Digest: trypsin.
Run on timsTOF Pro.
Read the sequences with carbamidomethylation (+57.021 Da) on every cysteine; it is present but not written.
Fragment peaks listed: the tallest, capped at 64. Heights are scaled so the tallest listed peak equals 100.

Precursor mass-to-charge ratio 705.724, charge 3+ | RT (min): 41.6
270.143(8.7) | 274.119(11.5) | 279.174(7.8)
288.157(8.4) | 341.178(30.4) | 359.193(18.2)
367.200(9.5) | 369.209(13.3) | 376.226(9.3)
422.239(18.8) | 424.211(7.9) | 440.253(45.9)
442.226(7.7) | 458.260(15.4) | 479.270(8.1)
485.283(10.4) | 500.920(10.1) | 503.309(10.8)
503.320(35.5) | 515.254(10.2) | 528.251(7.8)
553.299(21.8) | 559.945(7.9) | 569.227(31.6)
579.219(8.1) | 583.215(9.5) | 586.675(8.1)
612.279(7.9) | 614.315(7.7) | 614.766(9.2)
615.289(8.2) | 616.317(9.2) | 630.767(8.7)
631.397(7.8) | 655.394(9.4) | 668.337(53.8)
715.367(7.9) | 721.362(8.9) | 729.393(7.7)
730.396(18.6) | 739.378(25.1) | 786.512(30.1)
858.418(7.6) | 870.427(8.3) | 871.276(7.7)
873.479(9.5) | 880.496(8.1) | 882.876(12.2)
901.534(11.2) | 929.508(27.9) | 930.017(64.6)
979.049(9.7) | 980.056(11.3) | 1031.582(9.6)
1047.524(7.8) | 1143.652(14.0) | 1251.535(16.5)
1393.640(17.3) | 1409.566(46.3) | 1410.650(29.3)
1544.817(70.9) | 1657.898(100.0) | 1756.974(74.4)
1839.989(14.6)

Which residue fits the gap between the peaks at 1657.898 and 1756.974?
Here the gap is 99.076, a match for valine (V) with its residue mass of 99.068.

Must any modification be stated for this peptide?
No, nothing to report.

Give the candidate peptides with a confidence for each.
ASVTVISGQEIEDGLIKDIK 0.99

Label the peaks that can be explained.
270.14 (internal-SVT-H2O) | 288.16 (internal-SVT) | 341.18 (b4-H2O) | 359.19 (b4) | 440.25 (b5-H2O) | 458.26 (b5) | 503.32 (y4) | 729.39 (y13^2) | 786.51 (y7) | 901.53 (y8) | 929.51 (y17^2) | 979.05 (y18^2) | 1143.65 (y10) | 1544.82 (y14) | 1657.90 (y15) | 1756.97 (y16) | 1839.99 (y17-H2O)